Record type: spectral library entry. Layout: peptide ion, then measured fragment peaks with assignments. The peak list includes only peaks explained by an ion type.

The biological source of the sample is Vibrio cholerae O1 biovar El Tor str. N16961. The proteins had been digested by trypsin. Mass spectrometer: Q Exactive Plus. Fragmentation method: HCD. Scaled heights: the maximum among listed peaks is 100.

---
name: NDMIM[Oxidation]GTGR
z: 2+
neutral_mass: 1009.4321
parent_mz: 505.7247
peak_list:
  - {x: 104.053, i: 13, ann: "imm M"}
  - {x: 158.092, i: 17, ann: "y1-17"}
  - {x: 175.119, i: 100, ann: "y1"}
  - {x: 202.082, i: 13, ann: "a2"}
  - {x: 230.077, i: 27, ann: "b2"}
  - {x: 232.139, i: 15, ann: "y2"}
  - {x: 260.124, i: 14, ann: "y5-18^2"}
  - {x: 361.118, i: 19, ann: "b3"}
  - {x: 390.208, i: 29, ann: "y4"}
  - {x: 473.244, i: 32, ann: "y5-64"}
  - {x: 537.246, i: 35, ann: "y5"}
  - {x: 586.329, i: 25, ann: "y6-64"}
  - {x: 650.327, i: 20, ann: "y6"}
  - {x: 717.373, i: 15, ann: "y7-64"}
Confidence: very high, 99%

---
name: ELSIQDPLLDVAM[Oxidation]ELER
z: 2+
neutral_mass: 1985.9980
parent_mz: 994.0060
peak_list:
  - {x: 101.071, i: 5, ann: "imm Q"}
  - {x: 173.128, i: 21, ann: "internal LS-28"}
  - {x: 175.118, i: 10, ann: "y1"}
  - {x: 183.148, i: 5, ann: "internal PL-28"}
  - {x: 201.122, i: 15, ann: "internal LS"}
  - {x: 211.143, i: 6, ann: "internal PL"}
  - {x: 215.138, i: 17, ann: "a2"}
  - {x: 225.122, i: 9, ann: "b2-18"}
  - {x: 242.149, i: 7, ann: "internal IQ"}
  - {x: 243.133, i: 17, ann: "b2"}
  - {x: 244.092, i: 27, ann: "internal QD"}
  - {x: 304.160, i: 7, ann: "y2"}
  - {x: 312.154, i: 58, ann: "b3-18"}
  - {x: 326.170, i: 5, ann: "internal DPL"}
  - {x: 329.180, i: 9, ann: "internal SIQ"}
  - {x: 330.164, i: 30, ann: "b3"}
  - {x: 357.175, i: 14, ann: "internal IQD"}
  - {x: 415.253, i: 7, ann: "a4"}
  - {x: 417.244, i: 9, ann: "y3"}
  - {x: 425.237, i: 30, ann: "b4-18"}
  - {x: 439.253, i: 10, ann: "internal DPLL"}
  - {x: 443.248, i: 5, ann: "b4"}
  - {x: 444.206, i: 15, ann: "internal SIQD"}
  - {x: 546.285, i: 8, ann: "y4"}
  - {x: 553.295, i: 5, ann: "b5-18"}
  - {x: 554.283, i: 4, ann: "b5-17"}
  - {x: 571.307, i: 5, ann: "b5"}
  - {x: 629.322, i: 4, ann: "y5-64"}
  - {x: 651.340, i: 12, ann: "y11^2"}
  - {x: 668.321, i: 8, ann: "b6-18"}
  - {x: 686.331, i: 7, ann: "b6"}
  - {x: 693.320, i: 10, ann: "y5"}
  - {x: 700.358, i: 10, ann: "y6-64"}
  - {x: 763.877, i: 4, ann: "y13-18^2"}
  - {x: 764.359, i: 28, ann: "y6"}
  - {x: 799.427, i: 12, ann: "y7-64"}
  - {x: 863.425, i: 24, ann: "y7"}
  - {x: 914.453, i: 21, ann: "y8-64"}
  - {x: 978.451, i: 42, ann: "y8"}
  - {x: 1027.536, i: 11, ann: "y9-64"}
  - {x: 1091.535, i: 25, ann: "y9"}
  - {x: 1140.627, i: 3, ann: "y10-64"}
  - {x: 1204.617, i: 8, ann: "y10"}
  - {x: 1237.673, i: 68, ann: "y11-64"}
  - {x: 1283.658, i: 4, ann: "y11-18"}
  - {x: 1301.671, i: 100, ann: "y11"}
  - {x: 1352.700, i: 24, ann: "y12-64"}
  - {x: 1416.699, i: 37, ann: "y12"}
  - {x: 1480.758, i: 11, ann: "y13-64"}
  - {x: 1527.733, i: 9, ann: "y13-17"}
  - {x: 1544.757, i: 15, ann: "y13"}
Confidence: very high, 99%